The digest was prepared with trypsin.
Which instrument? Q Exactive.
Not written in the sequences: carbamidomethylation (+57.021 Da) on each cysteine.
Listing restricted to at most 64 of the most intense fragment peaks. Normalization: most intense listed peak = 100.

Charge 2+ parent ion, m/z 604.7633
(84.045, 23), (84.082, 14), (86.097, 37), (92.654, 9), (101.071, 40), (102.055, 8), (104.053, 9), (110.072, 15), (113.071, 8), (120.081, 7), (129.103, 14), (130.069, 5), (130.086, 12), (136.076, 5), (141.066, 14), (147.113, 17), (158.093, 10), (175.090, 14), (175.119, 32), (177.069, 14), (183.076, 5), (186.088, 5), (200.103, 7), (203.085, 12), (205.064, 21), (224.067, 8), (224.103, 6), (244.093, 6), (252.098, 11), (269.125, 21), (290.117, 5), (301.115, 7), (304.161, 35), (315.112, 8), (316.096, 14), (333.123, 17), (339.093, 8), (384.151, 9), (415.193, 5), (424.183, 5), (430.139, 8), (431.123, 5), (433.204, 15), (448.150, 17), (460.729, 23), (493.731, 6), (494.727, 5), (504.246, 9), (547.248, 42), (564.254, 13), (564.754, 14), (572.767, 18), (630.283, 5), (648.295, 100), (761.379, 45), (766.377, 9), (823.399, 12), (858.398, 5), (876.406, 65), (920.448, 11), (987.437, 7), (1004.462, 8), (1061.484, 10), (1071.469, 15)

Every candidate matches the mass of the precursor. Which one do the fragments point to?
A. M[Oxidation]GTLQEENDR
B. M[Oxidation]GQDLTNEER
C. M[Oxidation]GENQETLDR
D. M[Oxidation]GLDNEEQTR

The answer is B. Matches among the b and y ions: 5 for A, 12 for B, 6 for C and 4 for D.

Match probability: 0.99
Assigned peaks: {"y1": 175.119, "y2": 304.161, "y3": 433.204, "y4": 547.248, "y5": 648.295, "y6": 761.379, "y7": 876.406, "y8": 1004.462, "y9": 1061.484, "b2": 205.064, "b3": 333.123, "b4": 448.150, "y1-NH3": 158.093, "y3-H2O": 415.193, "y5-H2O": 630.283, "y7-H2O": 858.398, "y8-NH3": 987.437, "y8-H2O++": 493.731, "b2-CH4SO": 141.066, "b3-CH4SO": 269.125, "b3-H2O": 315.112, "b3-NH3": 316.096, "b4-CH4SO": 384.151, "b4-H2O": 430.139, "b4-NH3": 431.123, "a2": 177.069, "p-CH4SO++": 572.767, "int(GQ)": 186.088, "int(QD)": 244.093, "int(GQD)": 301.115, "Imm-E-H2O": 84.045, "Imm-L/I": 86.097, "Imm-Q": 101.071, "Imm-E": 102.055, "Imm-M": 104.053}